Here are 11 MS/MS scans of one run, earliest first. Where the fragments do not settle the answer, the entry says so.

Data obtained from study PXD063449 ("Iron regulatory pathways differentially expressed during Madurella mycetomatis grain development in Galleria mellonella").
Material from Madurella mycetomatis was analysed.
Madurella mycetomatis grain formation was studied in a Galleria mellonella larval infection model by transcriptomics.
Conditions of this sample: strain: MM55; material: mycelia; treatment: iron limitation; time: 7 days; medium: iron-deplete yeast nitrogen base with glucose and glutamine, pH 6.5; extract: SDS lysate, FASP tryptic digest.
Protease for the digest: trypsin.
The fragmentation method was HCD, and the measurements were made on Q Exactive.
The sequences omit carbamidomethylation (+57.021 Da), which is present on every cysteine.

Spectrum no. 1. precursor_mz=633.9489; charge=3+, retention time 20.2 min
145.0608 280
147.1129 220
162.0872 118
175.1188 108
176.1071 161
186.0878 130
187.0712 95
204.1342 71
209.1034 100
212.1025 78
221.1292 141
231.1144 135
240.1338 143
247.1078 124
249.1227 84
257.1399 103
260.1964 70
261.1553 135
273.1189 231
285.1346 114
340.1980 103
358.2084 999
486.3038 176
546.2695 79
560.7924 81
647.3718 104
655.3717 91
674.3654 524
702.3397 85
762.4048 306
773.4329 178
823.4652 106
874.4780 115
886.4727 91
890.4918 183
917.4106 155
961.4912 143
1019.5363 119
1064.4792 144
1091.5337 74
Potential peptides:
1) SGQYSGNN[Deamidated]GCTVGMKPGGK 0.75
2) SGQYSGN[Deamidated]NGCTVGMKPGGK 0.10
Peak annotations under the best match:
- 358.2084: y(4)
- 674.3654: y(7)
- 145.0608: b(2)
- 273.1189: b(3)
- 147.1129: y(1)
- 773.4329: y(8)
- 486.3038: y(5)
- 261.1553: y(3)
- 186.0878: GQ internal
- 874.4780: y(9)
- 340.1980: y(4)-18
- 546.2695: y(11)(2+)
- 212.1025: PGG internal
- 1091.5337: y(11)
- 204.1342: y(2)

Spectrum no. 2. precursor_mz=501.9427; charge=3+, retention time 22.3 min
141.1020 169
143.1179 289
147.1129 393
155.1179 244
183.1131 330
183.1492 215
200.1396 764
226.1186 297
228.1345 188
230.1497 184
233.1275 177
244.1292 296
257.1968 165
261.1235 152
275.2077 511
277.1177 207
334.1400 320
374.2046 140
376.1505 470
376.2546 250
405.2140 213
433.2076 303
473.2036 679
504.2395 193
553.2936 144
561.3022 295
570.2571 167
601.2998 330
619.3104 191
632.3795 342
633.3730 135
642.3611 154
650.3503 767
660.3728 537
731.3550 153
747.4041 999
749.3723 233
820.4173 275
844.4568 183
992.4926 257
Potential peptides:
1) NLGLLDKEEDTKK isolated at M+1 0.99
Peak annotations:
- 200.1396: a(2)
- 275.2077: y(2)
- 147.1129: y(1)
- 992.4926: y(8)
- 376.2546: y(3)
- 749.3723: y(6)
- 228.1345: b(2)
- 257.1968: y(2)-18
- 731.3550: y(6)-18
- 553.2936: y(9)(2+)

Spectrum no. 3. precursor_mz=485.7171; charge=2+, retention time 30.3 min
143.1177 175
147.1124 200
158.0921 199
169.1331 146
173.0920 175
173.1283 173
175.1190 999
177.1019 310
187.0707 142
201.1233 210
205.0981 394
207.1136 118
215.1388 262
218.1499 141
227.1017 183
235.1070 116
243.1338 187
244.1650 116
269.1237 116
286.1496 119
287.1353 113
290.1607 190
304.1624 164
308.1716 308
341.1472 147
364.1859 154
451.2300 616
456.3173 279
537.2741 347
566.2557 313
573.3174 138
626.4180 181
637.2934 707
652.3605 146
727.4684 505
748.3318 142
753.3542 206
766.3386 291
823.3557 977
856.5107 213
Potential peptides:
1) FGEADFER 0.99
Peak annotations:
- 175.1190: y(1)
- 823.3557: y(7)
- 637.2934: y(5)
- 451.2300: y(3)
- 205.0981: b(2)
- 566.2557: y(4)
- 177.1019: a(2)
- 766.3386: y(6)
- 158.0921: y(1)-17
- 304.1624: y(2)
- 187.0707: GE internal
- 748.3318: y(6)-18
- 286.1496: y(2)-18
- 287.1353: y(2)-17

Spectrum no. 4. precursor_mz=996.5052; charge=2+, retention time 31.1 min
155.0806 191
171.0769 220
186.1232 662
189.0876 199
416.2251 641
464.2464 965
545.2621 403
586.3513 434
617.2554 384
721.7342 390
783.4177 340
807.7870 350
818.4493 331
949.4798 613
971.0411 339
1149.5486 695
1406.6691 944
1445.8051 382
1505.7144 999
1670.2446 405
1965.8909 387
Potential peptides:
1) STIGKVEQAEIQYEPSGR 0.90
Peak annotations:
- 1505.7144: y(13)
- 1406.6691: y(12)
- 1149.5486: y(10)
- 186.1232: GK internal
- 416.2251: y(4)
- 949.4798: y(8)
- 586.3513: b(6)
- 545.2621: y(5)
- 171.0769: b(2)-18
- 189.0876: b(2)

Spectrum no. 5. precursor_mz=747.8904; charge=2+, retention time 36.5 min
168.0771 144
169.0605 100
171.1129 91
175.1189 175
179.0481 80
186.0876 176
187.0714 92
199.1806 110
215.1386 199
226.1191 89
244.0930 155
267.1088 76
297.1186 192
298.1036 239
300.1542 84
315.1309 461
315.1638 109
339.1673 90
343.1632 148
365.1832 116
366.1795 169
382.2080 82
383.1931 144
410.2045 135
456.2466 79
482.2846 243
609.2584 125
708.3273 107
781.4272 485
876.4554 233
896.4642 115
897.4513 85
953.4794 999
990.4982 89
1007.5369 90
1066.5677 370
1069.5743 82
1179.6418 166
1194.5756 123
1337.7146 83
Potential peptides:
1) QGELIGDAVEHVAR isolated at M+1 0.99
Peak annotations:
- 953.4794: y(9)
- 781.4272: y(7)
- 315.1309: b(3)
- 1066.5677: y(10)
- 482.2846: y(4)
- 298.1036: b(3)-17
- 297.1186: b(3)-18
- 186.0876: b(2)
- 175.1189: y(1)
- 366.1795: VEH internal
- 1179.6418: y(11)
- 244.0930: GDA internal
- 343.1632: GDAV internal
- 168.0771: b(2)-18
- 410.2045: b(4)-18
- 896.4642: y(8)
- 169.0605: b(2)-17
- 187.0714: GE internal
- 171.1129: IG internal
- 300.1542: GEL internal
- 267.1088: EH internal

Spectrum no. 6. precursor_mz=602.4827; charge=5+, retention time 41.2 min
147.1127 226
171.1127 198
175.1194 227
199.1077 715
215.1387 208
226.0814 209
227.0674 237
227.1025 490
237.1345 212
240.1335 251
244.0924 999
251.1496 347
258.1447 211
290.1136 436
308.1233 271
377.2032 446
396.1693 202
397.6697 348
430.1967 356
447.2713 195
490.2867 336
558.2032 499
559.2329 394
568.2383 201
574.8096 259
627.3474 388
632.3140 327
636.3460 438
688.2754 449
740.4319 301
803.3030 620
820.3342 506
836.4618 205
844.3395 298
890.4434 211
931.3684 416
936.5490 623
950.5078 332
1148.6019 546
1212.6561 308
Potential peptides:
1) KEGDEEDQAPESEDVHFEPVIHLTEK isolated at M+1 0.99
Peak annotations:
- 936.5490: y(8)
- 803.3030: b(7)
- 558.2032: PESED internal
- 688.2754: b(6)
- 377.2032: y(3)
- 931.3684: b(8)
- 559.2329: b(5)
- 627.3474: y(5)
- 430.1967: b(4)
- 490.2867: y(4)
- 1212.6561: y(10)
- 740.4319: y(6)
- 240.1335: b(2)-18
- 147.1127: y(1)
- 237.1345: y(4)-17(2+)
- 258.1447: b(2)
- 890.4434: y(15)(2+)
- 447.2713: PVIH internal

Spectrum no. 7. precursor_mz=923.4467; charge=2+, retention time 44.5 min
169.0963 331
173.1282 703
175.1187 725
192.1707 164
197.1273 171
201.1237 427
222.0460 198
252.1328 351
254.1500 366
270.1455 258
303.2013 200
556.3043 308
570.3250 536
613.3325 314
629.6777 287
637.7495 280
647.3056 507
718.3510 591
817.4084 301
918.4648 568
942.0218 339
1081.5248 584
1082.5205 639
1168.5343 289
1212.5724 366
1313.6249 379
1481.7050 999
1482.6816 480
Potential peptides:
1) TVYPATMYTVAGTQADR isolated at M+1 0.99
Peak annotations:
- 1481.7050: y(14)
- 175.1187: y(1)
- 173.1282: a(2)
- 1082.5205: y(10) isotope
- 718.3510: y(7)
- 1081.5248: y(10)
- 918.4648: y(9)
- 647.3056: y(6)
- 201.1237: b(2)
- 1313.6249: y(12)
- 1212.5724: y(11)
- 252.1328: PAT-18 internal
- 169.0963: PA internal
- 817.4084: y(8)
- 270.1455: PAT internal

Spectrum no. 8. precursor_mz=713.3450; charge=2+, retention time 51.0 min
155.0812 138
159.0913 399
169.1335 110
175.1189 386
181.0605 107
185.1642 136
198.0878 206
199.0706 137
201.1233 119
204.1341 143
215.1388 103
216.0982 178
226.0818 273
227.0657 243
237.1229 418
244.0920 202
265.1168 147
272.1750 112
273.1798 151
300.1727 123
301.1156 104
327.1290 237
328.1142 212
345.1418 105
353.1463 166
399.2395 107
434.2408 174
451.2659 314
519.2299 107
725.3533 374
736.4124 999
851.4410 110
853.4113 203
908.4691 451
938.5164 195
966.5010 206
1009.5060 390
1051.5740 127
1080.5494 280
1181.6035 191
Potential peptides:
1) QDTATGDWVYLR isolated at M+1 0.99
Peak annotations:
- 736.4124: y(5)
- 908.4691: y(7)
- 159.0913: imm W
- 1009.5060: y(8)
- 175.1189: y(1)
- 451.2659: y(3)
- 1080.5494: y(9)
- 226.0818: b(2)-18
- 227.0657: b(2)-17
- 327.1290: b(3)-18
- 328.1142: b(3)-17
- 244.0920: b(2)
- 1181.6035: y(10)
- 216.0982: a(2)
- 434.2408: y(3)-17
- 851.4410: y(6)
- 345.1418: b(3)

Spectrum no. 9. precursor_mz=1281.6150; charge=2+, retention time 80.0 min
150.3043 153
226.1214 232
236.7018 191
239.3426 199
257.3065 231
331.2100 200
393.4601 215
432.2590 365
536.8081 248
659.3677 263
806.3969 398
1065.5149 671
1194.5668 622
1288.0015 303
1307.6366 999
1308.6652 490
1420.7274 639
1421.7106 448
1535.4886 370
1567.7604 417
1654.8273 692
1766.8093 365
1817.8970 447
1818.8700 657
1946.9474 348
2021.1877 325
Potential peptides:
1) LSN[Deamidated]GATAEYSFLLESATGSTETVGR 0.90
Peak annotations:
- 1307.6366: y(13)
- 1654.8273: y(16)
- 1065.5149: y(11)
- 1420.7274: y(14)
- 1194.5668: y(12)
- 1817.8970: y(17)
- 806.3969: y(8)
- 432.2590: y(4)
- 1946.9474: y(18)
- 331.2100: y(3)

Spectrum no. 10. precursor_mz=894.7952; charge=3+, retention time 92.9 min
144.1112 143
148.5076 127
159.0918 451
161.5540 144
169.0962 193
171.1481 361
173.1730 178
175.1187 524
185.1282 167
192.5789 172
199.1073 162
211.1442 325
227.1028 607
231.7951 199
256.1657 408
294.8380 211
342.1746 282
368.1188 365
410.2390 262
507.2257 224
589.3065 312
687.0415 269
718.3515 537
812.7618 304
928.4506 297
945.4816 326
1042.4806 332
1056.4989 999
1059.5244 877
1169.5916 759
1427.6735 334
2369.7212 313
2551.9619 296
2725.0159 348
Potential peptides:
1) IAVEYIHDDIPELLNNIELWDR isolated at M+2 0.90
Peak annotations:
- 1056.4989: b(9)
- 1059.5244: y(8)
- 1169.5916: b(10)
- 227.1028: PE internal
- 718.3515: y(5)
- 175.1187: y(1)
- 159.0918: imm W
- 368.1188: HDD internal
- 945.4816: y(7)
- 211.1442: IP internal
- 589.3065: y(4)
- 928.4506: y(7)-17
- 342.1746: LNN internal
- 185.1282: b(2)
- 199.1073: PE-28 internal

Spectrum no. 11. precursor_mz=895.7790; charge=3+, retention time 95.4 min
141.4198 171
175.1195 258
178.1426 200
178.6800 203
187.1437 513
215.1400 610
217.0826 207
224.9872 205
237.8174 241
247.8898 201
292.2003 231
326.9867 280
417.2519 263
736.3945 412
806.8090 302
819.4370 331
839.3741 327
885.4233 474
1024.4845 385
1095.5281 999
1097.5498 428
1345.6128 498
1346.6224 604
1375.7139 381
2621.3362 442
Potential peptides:
1) KGIQEDVDTFETILAQCTAFLER isolated at M+1 0.90
Peak annotations:
- 1095.5281: y(9)
- 215.1400: TI internal
- 1346.6224: b(12)-17
- 187.1437: TI-28 internal
- 1345.6128: b(12)-18
- 885.4233: b(8)
- 736.3945: y(6)
- 1024.4845: y(8)
- 417.2519: y(3)
- 175.1195: y(1)
- 217.0826: DT internal